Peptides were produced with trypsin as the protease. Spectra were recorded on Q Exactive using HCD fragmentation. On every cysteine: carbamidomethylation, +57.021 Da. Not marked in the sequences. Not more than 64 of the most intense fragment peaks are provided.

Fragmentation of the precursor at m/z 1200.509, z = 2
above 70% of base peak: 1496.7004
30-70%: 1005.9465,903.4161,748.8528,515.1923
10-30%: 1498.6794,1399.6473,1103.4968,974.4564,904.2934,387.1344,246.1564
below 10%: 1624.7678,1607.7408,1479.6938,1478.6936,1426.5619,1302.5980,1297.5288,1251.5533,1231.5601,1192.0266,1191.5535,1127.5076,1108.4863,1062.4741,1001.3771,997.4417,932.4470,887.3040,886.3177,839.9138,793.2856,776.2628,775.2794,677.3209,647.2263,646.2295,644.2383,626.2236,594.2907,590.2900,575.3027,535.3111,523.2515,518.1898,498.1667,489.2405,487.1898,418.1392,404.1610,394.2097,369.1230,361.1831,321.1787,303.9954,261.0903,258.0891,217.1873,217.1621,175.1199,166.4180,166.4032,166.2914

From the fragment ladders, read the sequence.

The precursor's neutral mass is 2399.003 Da, given m/z 1200.509 and charge 2+.

From a start of water plus a proton (19.018), the y ions read from the C-terminal end:
y1 175.1199: +156.1021 = R
y2 246.1564: +71.0365 = A
y3 361.1831: +115.0267 = D
y4 489.2405: +128.0574 = Q
y5 590.2900: +101.0495 = T
y6 677.3209: +87.0309 = S
y8 903.4161: +226.0952 = a mass that would fit E + P
y9 974.4564: +71.0403 = A
y10 1103.4968: +129.0404 = E
y11 1231.5601: +128.0633 = Q
y12 1302.5980: +71.0379 = A
y13 1399.6473: +97.0493 = P
y14 1496.7004: +97.0531 = P
y15 1624.7678: +128.0674 = Q
The last y ion falls 775.24 short of MH+, which corresponds to an unassigned stretch

b series, read from the N-terminus, starting from a proton (1.007):
b2 261.0903: +260.0830 = a mass that would fit E + M
b4 487.1898: +226.0995 = a mass that would fit E + P
b5 647.2263: +160.0365 = C(+57.02)
b6 776.2628: +129.0365 = E
b8 1001.3771: +225.1143 = a mass that would fit P + Q
b 1297.5288: +296.1517 = an unassigned stretch
b 1426.5619: +129.0331 = E

Sequence with mass gaps: <260.0830><226.0995>CEQPPAQEA<226.0952>STQDAR.

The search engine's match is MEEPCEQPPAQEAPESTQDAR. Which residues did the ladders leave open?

ME weighs 260.083, for the gap of 260.0830.
EP weighs 226.095, for the gap of 226.0995.
PE weighs 226.095, for the gap of 226.0952.
Calculated mass 2399.001 Da; observed 2399.003 Da.

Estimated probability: 99%
Fragment matches:
- y_14, 1496.7004
- y_14(2+), 748.8528
- y_8, 903.4161
- int PCEQ, 515.1923
- y_18(2+), 1005.9465
- y_9, 974.4564
- int EPC, 387.1344
- y_13, 1399.6473
- y_10, 1103.4968
- y_2, 246.1564
- b_6, 776.2628
- int PC, 258.0891
- int PPAQEA, 594.2907
- y_11, 1231.5601
- b_7-17, 887.3040
- y_6, 677.3209
- y_14-17, 1479.6938
- y_18-17(2+), 997.4417
- y_15-17, 1607.7408
- b_7-18, 886.3177
- y_15, 1624.7678
- int PPAQE, 523.2515
- b_8, 1001.3771
- y_12, 1302.5980
- b_5, 647.2263
- y_14-18, 1478.6936
- int CEQ, 418.1392
- int EPC-18, 369.1230
- b_2, 261.0903
- b_4, 487.1898
- b_12, 1426.5619
- int QPPA, 394.2097
- y_1, 175.1199
- y_3, 361.1831
- b_11, 1297.5288
- y_4, 489.2405
- y_5, 590.2900